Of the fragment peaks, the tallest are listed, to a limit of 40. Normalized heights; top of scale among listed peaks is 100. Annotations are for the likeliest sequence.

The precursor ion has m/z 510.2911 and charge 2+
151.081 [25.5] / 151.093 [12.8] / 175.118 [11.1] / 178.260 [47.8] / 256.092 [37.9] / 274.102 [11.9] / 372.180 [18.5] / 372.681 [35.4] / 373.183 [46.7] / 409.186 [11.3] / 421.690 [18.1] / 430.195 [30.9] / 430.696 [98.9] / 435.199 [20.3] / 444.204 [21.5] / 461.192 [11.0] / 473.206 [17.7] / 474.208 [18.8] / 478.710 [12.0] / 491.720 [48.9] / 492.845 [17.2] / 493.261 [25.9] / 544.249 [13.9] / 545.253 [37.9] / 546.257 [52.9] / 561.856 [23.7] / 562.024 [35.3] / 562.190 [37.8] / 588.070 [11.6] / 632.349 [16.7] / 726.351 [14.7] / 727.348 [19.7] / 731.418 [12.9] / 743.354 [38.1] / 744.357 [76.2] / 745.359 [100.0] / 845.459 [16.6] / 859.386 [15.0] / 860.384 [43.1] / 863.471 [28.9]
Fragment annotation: y1 +R = 175.118, y8 = 863.471, b6 = 632.349, b7 +V = 731.418, b8 +N = 845.459
Leading candidate: RGYVGVVNR
Certainty: 90%
Modifications: none
Elemental formula: C44H74N16O12
Mass error: +0.4 ppm
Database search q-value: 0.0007
Protein's organism: Homo sapiens

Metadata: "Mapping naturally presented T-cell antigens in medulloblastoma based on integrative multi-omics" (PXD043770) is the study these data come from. The origin of the sample is Homo sapiens. The sample: material: brain tumor tissue; clinical group: medulloblastoma; extract: HLA class I immunoprecipitation (W6/32). These peptides were analyzed without prior protease digestion. Run on Orbitrap Fusion Lumos, fragmented with CID.